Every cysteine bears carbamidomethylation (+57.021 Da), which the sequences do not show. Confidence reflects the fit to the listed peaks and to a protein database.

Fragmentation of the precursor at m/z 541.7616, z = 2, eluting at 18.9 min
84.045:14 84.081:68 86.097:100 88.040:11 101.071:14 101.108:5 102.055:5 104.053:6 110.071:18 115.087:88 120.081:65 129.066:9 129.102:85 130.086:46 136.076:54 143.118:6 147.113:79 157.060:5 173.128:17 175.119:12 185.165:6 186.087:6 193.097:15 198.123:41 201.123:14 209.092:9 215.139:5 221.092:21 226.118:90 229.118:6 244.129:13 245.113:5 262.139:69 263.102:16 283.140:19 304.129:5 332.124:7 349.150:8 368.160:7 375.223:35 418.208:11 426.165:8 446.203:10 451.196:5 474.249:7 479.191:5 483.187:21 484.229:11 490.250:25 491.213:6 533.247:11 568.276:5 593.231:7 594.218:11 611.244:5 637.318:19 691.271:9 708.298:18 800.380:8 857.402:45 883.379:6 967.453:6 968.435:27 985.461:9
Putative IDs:
- PQGYFDIDK 99%
Modified residues: none
Elemental formula: C50H71N11O16
Calculated mass: 1081.5080 Da
Precursor mass error: +0.6 ppm
Matched intensity: 83%
Neutral mass: 1081.509 Da
Fragment assignments: Imm-Q-NH3 (84.05), Imm-K-NH3 (84.08), Imm-L/I (86.10), Imm-D (88.04), Imm-Q (101.07), Imm-K (101.11), Imm-F (120.08), y1-H2O (129.10), y1-NH3 (130.09), Imm-Y (136.08), y1 (147.11), internal QG (186.09), internal GY-CO (193.10), a2 (198.12), internal DI-CO (201.12), b2-NH3 (209.09), internal GY (221.09), b2 (226.12), internal DI (229.12), y2-H2O (244.13), y2-NH3 (245.11), y2 (262.14), internal FD (263.10), b3 (283.14), internal QGY (349.15), internal GYF (368.16), y3 (375.22), a4 (418.21), internal YFD (426.17), b4 (446.20), internal GYFD (483.19), y8-H2O^2 (484.23), y4 (490.25), internal FDID (491.21), prec-NH3^2 (533.25), y5 (637.32), b6-NH3 (691.27), b6 (708.30), y6 (800.38), y7 (857.40), y8-H2O (967.45), y8-NH3 (968.44), y8 (985.46)

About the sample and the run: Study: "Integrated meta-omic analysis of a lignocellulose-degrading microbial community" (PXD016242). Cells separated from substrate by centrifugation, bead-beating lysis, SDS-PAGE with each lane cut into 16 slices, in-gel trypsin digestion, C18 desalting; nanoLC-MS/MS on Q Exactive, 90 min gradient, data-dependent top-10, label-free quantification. The sample: organism: SEM1b microbial consortium (Ruminiclostridium thermocellum, Coprothermobacter proteolyticus, Methanothermobacter thermautotrophicus and others); material: cells from culture; medium: spruce cellulose medium; time: 13 h. Protease for the digest: trypsin. These are HCD spectra acquired on Q Exactive.